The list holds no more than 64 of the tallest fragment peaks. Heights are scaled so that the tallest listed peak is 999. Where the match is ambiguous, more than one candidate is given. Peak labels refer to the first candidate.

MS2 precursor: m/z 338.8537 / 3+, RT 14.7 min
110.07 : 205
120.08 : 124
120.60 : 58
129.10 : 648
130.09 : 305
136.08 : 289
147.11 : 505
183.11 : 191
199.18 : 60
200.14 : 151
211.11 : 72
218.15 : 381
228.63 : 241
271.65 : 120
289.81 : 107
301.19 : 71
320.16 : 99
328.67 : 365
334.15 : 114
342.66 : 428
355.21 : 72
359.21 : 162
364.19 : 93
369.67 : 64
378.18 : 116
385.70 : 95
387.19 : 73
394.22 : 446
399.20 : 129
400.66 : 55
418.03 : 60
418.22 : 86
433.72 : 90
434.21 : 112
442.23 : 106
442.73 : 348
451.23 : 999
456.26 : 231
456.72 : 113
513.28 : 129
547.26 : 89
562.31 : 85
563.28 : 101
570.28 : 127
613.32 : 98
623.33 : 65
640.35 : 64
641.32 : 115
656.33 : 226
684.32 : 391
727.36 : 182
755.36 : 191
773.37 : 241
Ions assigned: {"110.07": "immonium H", "120.08": "immonium F", "129.10": "y1-H2O", "130.09": "y1-NH3", "147.11": "y1", "200.14": "a2", "211.11": "b2-NH3", "218.15": "y2", "355.21": "y3", "385.70": "y6-NH3(2+)", "394.22": "y6(2+)", "399.20": "b6(2+)", "418.22": "int. NFR", "442.23": "y7-H2O(2+)", "442.73": "y7-NH3(2+)", "451.23": "y7(2+)", "547.26": "int. NFRE", "570.28": "int. FREH", "623.33": "y5-NH3", "640.35": "y5"}
Possible peptides:
#1 LNFREHAK	99%
PTMs: none | Monoisotopic mass: 1013.5407 Da | Error: -1.4 ppm | Intensity explained: 50% | Backbone bonds with an ion: 6 of 7 | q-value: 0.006

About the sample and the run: The study's record names Homo sapiens and Mus musculus. Proteins were subjected to digestion with trypsin. Fragmentation mode: HCD.